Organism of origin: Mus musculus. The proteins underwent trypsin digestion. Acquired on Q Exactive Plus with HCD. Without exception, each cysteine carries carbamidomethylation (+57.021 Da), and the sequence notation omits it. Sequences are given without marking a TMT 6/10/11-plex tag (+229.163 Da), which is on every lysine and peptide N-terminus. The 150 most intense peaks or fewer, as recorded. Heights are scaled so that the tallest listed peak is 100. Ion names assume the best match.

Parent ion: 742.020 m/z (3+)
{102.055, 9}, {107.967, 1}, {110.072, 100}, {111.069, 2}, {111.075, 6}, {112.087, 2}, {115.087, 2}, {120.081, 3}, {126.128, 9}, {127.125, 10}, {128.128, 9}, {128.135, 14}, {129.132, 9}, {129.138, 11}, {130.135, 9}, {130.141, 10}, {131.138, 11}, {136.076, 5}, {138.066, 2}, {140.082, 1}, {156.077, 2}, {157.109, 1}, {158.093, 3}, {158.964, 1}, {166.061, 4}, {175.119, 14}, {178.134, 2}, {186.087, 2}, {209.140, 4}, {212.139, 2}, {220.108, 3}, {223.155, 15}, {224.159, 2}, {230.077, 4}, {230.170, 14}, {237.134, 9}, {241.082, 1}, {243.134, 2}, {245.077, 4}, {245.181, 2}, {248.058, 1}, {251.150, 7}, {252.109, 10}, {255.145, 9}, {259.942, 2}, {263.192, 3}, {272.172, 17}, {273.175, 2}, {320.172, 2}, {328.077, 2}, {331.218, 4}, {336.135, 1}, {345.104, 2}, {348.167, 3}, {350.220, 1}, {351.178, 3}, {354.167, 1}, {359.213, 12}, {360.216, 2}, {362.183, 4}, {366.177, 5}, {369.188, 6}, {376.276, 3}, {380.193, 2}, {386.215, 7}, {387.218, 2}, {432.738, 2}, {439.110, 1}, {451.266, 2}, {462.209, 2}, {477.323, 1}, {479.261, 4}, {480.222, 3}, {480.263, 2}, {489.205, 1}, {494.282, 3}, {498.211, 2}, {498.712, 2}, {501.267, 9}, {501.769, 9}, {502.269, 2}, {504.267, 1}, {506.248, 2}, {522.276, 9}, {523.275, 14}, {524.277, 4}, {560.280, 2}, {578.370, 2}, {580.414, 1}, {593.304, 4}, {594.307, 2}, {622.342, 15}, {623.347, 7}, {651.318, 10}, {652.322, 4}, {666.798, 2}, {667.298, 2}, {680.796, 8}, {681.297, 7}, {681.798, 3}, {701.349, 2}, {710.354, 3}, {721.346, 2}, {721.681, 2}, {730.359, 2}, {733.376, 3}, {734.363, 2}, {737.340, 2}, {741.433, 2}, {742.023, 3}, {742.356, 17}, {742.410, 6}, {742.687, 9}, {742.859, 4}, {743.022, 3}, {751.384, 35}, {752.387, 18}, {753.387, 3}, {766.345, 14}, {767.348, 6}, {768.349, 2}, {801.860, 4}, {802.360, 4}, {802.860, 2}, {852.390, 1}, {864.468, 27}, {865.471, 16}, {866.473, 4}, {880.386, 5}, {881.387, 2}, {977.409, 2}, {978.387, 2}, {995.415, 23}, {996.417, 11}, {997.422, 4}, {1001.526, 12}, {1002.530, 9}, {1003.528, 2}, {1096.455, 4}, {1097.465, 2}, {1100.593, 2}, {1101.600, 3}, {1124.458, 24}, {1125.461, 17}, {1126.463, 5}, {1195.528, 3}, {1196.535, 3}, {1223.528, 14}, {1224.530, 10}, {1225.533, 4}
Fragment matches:
m/z 102.055: imm(E)
m/z 110.072: imm(H)
m/z 111.075: imm(H) 13C
m/z 112.087: imm(R-NH3)
m/z 126.128: reporter ion
m/z 127.125: reporter ion
m/z 128.128: reporter ion
m/z 128.135: reporter ion
m/z 129.132: reporter ion
m/z 129.138: reporter ion
m/z 130.135: reporter ion
m/z 130.141: reporter ion
m/z 131.138: reporter ion
m/z 136.076: imm(Y)
m/z 157.109: y1-H2O
m/z 158.093: y1-NH3
m/z 175.119: y1
m/z 209.140: internal VH-CO
m/z 223.155: internal HI-CO
m/z 224.159: internal HI-CO 13C
m/z 230.077: internal DN
m/z 230.170: tag ion
m/z 237.134: internal VH
m/z 243.134: internal IE
m/z 245.077: internal ED
m/z 251.150: internal HI
m/z 252.109: internal HN
m/z 255.145: y2-NH3
m/z 272.172: y2
m/z 273.175: y2 13C
m/z 331.218: a1
m/z 345.104: internal DND
m/z 348.167: internal EVH-H2O
m/z 350.220: internal VHI
m/z 351.178: internal VHN
m/z 359.213: b1
m/z 360.216: b1 13C
m/z 362.183: internal HIE-H2O
m/z 366.177: internal EVH
m/z 369.188: y3-NH3
m/z 380.193: internal HIE
m/z 386.215: y3
m/z 387.218: y3 13C
m/z 432.738: y7++
m/z 479.261: internal EVHI
m/z 480.222: internal EVHN
m/z 480.263: internal EVHI 13C
m/z 494.282: a2
m/z 501.267: y8++
m/z 501.769: y8++ 13C
m/z 502.269: y8++ 13C2
m/z 504.267: b2-H2O
m/z 506.248: y4-NH3
m/z 522.276: b2
m/z 523.275: y4
m/z 524.277: y4 13C
m/z 622.342: y5
m/z 623.347: y5 13C
m/z 651.318: b3
m/z 652.322: b3 13C
m/z 680.796: b9++
m/z 681.297: b9++ 13C
m/z 681.798: b9++ 13C2
m/z 721.346: y12-NH3++
m/z 733.376: y6-H2O
m/z 734.363: y6-NH3
m/z 737.340: b10++
m/z 742.023: precursor+++
m/z 751.384: y6
m/z 752.387: y6 13C
m/z 753.387: y6 13C2
m/z 766.345: b4
m/z 767.348: b4 13C
m/z 768.349: b4 13C2
m/z 801.860: b11++
m/z 802.360: b11++ 13C
m/z 802.860: b11++ 13C2
m/z 852.390: a5
m/z 864.468: y7
m/z 865.471: y7 13C
m/z 866.473: y7 13C2
m/z 880.386: b5
m/z 881.387: b5 13C
m/z 977.409: b6-H2O
m/z 978.387: b6-NH3
m/z 995.415: b6
m/z 996.417: b6 13C
m/z 997.422: b6 13C2
m/z 1001.526: y8
m/z 1002.530: y8 13C
m/z 1003.528: y8 13C2
m/z 1100.593: y9
m/z 1124.458: b7
m/z 1125.461: b7 13C
m/z 1126.463: b7 13C2
m/z 1195.528: a8
m/z 1196.535: a8 13C
m/z 1223.528: b8
m/z 1224.530: b8 13C
m/z 1225.533: b8 13C2
Peptide call: EYEDNDEVHIEVHNPR
Reliability: confident, 99%
Modified residues: only the fixed ones
Bond coverage: 15 of 15
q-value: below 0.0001
Neutral mass: 2223.038 Da